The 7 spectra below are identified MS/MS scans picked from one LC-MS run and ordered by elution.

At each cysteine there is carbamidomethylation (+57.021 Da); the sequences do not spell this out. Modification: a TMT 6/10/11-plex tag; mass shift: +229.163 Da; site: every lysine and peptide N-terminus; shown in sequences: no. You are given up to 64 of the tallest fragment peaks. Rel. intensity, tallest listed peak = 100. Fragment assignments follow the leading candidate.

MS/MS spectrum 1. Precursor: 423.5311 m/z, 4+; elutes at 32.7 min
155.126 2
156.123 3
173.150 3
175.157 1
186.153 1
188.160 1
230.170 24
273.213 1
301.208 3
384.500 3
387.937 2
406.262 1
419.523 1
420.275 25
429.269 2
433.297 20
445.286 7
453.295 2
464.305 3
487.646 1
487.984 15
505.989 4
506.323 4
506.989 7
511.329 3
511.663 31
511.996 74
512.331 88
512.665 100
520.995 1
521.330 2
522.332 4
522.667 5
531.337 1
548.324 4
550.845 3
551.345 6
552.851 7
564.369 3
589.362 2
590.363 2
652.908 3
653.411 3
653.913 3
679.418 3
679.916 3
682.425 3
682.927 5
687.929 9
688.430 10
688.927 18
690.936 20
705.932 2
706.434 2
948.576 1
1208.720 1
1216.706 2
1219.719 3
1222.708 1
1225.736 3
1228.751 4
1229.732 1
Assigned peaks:
* 433.30 = y2 +GK
* 548.32 = y3 +D
* 453.30 = y4^2 +K
* 464.31 = y6^3 +QK
* 301.21 = b1 +A
* 429.27 = b2 +Q
* 420.28 = b5^3 +KKD
* 273.21 = a1
* 564.37 = precursor^3
* 230.17 = intact tag
Matches:
#1 AQKKDGK | 0.90

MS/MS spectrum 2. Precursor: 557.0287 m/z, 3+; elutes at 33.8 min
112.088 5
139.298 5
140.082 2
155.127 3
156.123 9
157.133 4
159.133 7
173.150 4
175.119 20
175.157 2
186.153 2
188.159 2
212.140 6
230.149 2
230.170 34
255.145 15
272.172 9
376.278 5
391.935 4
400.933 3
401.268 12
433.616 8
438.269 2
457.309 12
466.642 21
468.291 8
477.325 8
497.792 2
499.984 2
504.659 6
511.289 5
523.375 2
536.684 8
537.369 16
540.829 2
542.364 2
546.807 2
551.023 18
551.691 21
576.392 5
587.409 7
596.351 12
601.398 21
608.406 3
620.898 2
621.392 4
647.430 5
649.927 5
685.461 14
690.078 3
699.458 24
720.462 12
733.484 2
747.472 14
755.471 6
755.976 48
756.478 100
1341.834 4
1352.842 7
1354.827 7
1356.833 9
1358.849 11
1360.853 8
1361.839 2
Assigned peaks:
* 175.12 = y1 +R
* 272.17 = y2 +P
* 468.29 = y4 +PV
* 596.35 = y5 +Q
* 537.37 = b3^2 +KKE
* 601.40 = b4^2 +Q
* 649.93 = b5^2 +P
* 699.46 = b6^2 +V
* 255.15 = y2-NH3
* 551.02 = precursor-H2O^3
* 112.09 = immonium R-NH3
* 230.17 = intact tag
Matches:
#1 KKEQPVPR | 0.95

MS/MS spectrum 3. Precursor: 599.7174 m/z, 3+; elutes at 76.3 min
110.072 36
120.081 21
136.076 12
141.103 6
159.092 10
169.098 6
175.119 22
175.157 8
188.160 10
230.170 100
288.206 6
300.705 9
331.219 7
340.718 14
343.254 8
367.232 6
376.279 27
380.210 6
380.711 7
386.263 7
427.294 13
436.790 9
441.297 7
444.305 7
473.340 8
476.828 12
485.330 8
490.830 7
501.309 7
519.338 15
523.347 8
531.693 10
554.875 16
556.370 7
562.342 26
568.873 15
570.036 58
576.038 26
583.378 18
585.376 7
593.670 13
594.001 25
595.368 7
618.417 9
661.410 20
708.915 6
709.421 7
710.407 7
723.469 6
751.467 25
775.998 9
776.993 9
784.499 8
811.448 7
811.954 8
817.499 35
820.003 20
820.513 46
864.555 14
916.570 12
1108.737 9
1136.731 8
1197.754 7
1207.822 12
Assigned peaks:
* 562.34 = y3 +KDA
* 661.41 = y4 +V
* 817.50 = y6 +GV
* 916.57 = y7 +V
* 1197.75 = y10 +PAL
* 331.22 = b1 +T
* 444.31 = b2 +L
* 300.71 = b3^2 +R
* 441.30 = b6^2 +PAL
* 490.83 = b7^2 +V
* 519.34 = b8^2 +G
* 1136.73 = b9 +V
* 568.87 = b9^2
* 618.42 = b10^2 +V
* 583.38 = b3-NH3
* 340.72 = b4-NH3^2
* 751.47 = b5-NH3
* 864.56 = b6-NH3
* 230.17 = intact tag
Matches:
#1 TLRPALVGVVKDA | 0.99

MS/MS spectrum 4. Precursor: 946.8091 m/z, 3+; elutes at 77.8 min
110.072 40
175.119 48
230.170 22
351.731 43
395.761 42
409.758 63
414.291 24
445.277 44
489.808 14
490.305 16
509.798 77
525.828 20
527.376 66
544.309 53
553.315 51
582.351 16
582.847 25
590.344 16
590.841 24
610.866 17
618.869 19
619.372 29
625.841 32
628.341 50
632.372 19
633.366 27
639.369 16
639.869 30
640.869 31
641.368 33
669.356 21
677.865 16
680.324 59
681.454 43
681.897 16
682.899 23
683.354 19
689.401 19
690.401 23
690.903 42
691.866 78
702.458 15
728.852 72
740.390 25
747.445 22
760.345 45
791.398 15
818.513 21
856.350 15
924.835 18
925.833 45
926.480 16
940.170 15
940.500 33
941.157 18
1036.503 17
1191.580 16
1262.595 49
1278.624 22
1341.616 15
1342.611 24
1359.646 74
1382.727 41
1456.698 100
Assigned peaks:
* 175.12 = y1 +R
* 760.35 = y6
* 1036.50 = y8 +YL
* 1262.60 = y10 +PE
* 1359.65 = y11 +P
* 680.32 = y11^2
* 1456.70 = y12 +P
* 728.85 = y12^2
* 414.29 = b2 +LA
* 527.38 = b3 +L
* 681.45 = b5 +PG
* 818.51 = b6 +H
* 409.76 = b6^2
* 445.28 = b7^2 +A
* 509.80 = b8^2 +E
* 553.32 = b9^2 +S
* 1382.73 = b11 +YN
* 691.87 = b11^2
* 740.39 = b12^2 +P
* 1342.61 = y11-NH3
* 544.31 = b9-H2O^2
* 625.84 = b10-H2O^2
* 683.35 = b11-NH3^2
* 110.07 = immonium H
* 230.17 = intact tag
Matches:
#1 LALPGHAESYNPPPEYLPTEEER | 0.99

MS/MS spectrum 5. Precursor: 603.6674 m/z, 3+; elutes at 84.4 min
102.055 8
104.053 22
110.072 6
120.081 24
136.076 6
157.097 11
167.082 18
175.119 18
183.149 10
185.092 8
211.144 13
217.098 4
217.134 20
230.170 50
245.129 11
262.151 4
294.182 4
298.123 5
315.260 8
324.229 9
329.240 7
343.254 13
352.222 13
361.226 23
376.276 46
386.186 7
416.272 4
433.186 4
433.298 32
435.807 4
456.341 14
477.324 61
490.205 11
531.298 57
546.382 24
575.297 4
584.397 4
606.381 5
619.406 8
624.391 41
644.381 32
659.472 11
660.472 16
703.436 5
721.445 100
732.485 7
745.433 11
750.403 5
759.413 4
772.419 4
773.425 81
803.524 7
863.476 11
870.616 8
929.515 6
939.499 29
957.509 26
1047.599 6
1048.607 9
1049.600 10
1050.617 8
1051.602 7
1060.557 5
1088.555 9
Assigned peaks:
* 376.28 = y1 +K
* 477.32 = y2 +T
* 624.39 = y3 +F
* 721.45 = y4 +P
* 361.23 = y4^2
* 329.24 = b1 +V
* 416.27 = b2 +S
* 531.30 = b3 +D
* 644.38 = b4 +I
* 773.43 = b5 +E
* 957.51 = b7 +PS
* 1088.56 = b8 +M
* 606.38 = y3-H2O
* 703.44 = y4-H2O
* 352.22 = y4-H2O^2
* 745.43 = a5
* 929.52 = a7
* 1060.56 = a8
* 157.10 = int. PS-CO
* 167.08 = int. PS-H2O
* 185.09 = int. PS
* 217.13 = int. PF-CO
* 245.13 = int. PF
* 102.06 = immonium E
* 104.05 = immonium M
* 120.08 = immonium F
* 230.17 = intact tag
Matches:
#1 VSDIEPSMPFTK | 0.99

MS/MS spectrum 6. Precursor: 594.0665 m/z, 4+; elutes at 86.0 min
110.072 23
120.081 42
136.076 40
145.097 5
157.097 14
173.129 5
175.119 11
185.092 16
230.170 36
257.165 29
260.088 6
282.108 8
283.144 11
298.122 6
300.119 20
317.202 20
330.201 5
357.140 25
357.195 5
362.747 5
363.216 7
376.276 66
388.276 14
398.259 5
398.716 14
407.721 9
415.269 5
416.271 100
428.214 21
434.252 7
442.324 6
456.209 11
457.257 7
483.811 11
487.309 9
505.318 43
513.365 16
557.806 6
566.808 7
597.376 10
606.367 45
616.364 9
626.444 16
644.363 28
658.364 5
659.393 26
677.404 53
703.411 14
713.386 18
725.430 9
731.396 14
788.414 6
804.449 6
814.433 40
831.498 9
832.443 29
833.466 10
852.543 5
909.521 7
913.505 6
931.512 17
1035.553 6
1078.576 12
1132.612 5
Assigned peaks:
* 376.28 = y1 +K
* 505.32 = y2 +E
* 606.37 = y3 +T
* 677.40 = y4 +A
* 1035.55 = y8
* 1132.61 = y9 +P
* 566.81 = y9^2
* 317.20 = b1 +S
* 416.27 = b2 +V
* 644.36 = b4 +PM
* 731.40 = b5 +S
* 832.44 = b6 +T
* 931.51 = b7 +V
* 1078.58 = b8 +F
* 487.31 = y2-H2O
* 659.39 = y4-H2O
* 330.20 = y4-H2O^2
* 557.81 = y9-H2O^2
* 398.26 = b2-H2O
* 713.39 = b5-H2O
* 814.43 = b6-H2O
* 913.51 = b7-H2O
* 388.28 = a2
* 804.45 = a6
* 157.10 = int. GV
* 185.09 = int. PS
* 260.09 = int. SDG
* 282.11 = int. PSD-H2O
* 300.12 = int. PSD
* 357.14 = int. PSDG
* 456.21 = int. PSDGV
* 120.08 = immonium F
* 136.08 = immonium Y
* 230.17 = intact tag
Matches:
#1 SVPMSTVFYPSDGVATEK | 0.99

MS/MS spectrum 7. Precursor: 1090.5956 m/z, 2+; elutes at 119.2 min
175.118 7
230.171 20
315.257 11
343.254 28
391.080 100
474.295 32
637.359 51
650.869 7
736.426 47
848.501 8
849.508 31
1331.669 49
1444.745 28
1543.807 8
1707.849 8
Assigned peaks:
* 175.12 = y1 +R
* 1331.67 = y13
* 1444.75 = y14 +L
* 1543.81 = y15 +V
* 343.25 = b1 +I
* 474.30 = b2 +M
* 637.36 = b3 +Y
* 736.43 = b4 +V
* 849.51 = b5 +L
* 315.26 = a1
* 230.17 = intact tag
Matches:
#1 IMYVLPFSMGPVGSPLSR | 0.90

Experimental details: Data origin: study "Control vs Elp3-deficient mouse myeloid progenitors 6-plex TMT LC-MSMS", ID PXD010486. Origin (species): Mus musculus. The study asks how loss of the tRNA-modifying Elongator subunit Elp3 changes the proteome of mouse bone marrow myeloid progenitors. Three pooled control (Elp3fl/fl) and three Elp3-deficient (Elp3fl/fl vav-iCre) samples were labelled with TMT 6-plex, combined and analysed together. Recorded for this sample: material: bone marrow myeloid progenitor cells (Lineage- Sca1- Kit+); genotypes mixed: control (Elp3 floxed) and Elp3-deficient (Elp3 floxed vav-iCre), 3 each. Enzymatic digestion was performed using trypsin. The peptides were measured on Q Exactive.